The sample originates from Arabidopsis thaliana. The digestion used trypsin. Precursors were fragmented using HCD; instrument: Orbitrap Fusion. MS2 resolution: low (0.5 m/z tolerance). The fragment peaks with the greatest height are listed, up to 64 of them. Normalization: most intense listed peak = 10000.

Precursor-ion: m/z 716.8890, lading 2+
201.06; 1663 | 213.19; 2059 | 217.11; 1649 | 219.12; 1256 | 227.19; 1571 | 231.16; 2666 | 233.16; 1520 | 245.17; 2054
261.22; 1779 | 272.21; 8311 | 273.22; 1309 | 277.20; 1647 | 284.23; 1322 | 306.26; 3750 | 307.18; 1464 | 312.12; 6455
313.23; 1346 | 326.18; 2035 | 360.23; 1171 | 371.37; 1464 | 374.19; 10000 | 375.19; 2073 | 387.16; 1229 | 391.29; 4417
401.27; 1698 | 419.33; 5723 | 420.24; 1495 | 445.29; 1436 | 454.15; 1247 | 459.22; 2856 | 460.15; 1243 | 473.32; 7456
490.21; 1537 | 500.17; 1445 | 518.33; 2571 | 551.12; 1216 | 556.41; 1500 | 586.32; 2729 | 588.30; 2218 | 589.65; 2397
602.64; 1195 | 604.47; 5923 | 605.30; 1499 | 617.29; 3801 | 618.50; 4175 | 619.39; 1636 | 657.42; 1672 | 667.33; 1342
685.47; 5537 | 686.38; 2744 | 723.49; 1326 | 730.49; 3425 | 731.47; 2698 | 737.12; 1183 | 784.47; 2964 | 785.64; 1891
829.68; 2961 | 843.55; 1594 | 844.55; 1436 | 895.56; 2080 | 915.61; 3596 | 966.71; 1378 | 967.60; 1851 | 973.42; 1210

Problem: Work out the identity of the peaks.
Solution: y2 (231.16) | b3 (272.21) | y3 (360.23) | a4 (391.29) | b4-H2O (401.27) | b4 (419.33) | b4 M+1 (420.24) | b5 (518.33) | y5 (604.47) | y5 M+1 (605.30) | b7 (730.49) | b8 (829.68) | y8 (915.61)

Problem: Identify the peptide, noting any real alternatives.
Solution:
1. SALFVPDVPFEVL	0.99

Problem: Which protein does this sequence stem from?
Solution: Dynamin-related protein 3A (DRP3A, Q8S944), residues 435 to 447; the same sequence is also encoded elsewhere (other genes: 7).

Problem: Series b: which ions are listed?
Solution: b3, b4, b5, b7 and b8.

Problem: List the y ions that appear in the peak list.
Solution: y2, y3, y5 and y8.